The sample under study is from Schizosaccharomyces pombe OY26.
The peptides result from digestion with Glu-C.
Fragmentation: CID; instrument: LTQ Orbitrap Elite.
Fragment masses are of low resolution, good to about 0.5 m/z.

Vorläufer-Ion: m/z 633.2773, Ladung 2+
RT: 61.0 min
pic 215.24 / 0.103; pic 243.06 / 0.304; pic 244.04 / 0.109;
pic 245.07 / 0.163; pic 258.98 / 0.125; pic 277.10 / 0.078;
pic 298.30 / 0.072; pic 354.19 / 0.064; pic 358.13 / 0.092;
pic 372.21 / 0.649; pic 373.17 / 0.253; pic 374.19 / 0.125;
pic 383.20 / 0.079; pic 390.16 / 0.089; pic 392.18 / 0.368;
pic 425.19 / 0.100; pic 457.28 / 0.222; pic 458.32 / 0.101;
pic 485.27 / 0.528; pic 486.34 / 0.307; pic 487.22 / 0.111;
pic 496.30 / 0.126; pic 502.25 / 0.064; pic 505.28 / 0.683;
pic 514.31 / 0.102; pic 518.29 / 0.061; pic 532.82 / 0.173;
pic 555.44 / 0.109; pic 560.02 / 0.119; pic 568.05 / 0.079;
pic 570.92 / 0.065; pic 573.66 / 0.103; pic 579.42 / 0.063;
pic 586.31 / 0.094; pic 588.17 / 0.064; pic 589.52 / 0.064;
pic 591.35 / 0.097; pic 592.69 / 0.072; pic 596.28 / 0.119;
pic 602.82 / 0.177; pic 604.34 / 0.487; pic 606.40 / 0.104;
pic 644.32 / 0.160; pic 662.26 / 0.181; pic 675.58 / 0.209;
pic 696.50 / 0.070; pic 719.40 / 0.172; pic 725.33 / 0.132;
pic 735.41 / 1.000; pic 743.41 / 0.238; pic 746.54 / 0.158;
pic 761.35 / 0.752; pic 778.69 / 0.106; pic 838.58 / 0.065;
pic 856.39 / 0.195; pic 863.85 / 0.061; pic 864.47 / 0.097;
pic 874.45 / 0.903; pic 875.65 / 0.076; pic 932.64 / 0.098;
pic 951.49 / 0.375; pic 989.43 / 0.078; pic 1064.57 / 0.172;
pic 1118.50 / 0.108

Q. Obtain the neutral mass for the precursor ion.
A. It comes to 1264.540 Da, via (m/z − 1.00728) × 2.

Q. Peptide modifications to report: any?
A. The answer is no.

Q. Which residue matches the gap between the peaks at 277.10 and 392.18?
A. The residue matching the gap of 115.08 is aspartate (D), residue mass 115.03.

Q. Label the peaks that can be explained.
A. 277.10 [y2] | 358.13 [b5-H2O] | 392.18 [y3] | 502.25 [b7-H2O] | 505.28 [y4] | 586.31 [y5-H2O] | 591.35 [b8] | 604.34 [y5] | 644.32 [b9-H2O] | 662.26 [b9] | 743.41 [b10-H2O] | 746.54 [y7] | 761.35 [b10] | 856.39 [b11-H2O] | 874.45 [b11] | 989.43 [b12] | 1064.57 [y11] | 1118.50 [b13]

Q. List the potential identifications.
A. GGSSSGSAAVIDEE - 99%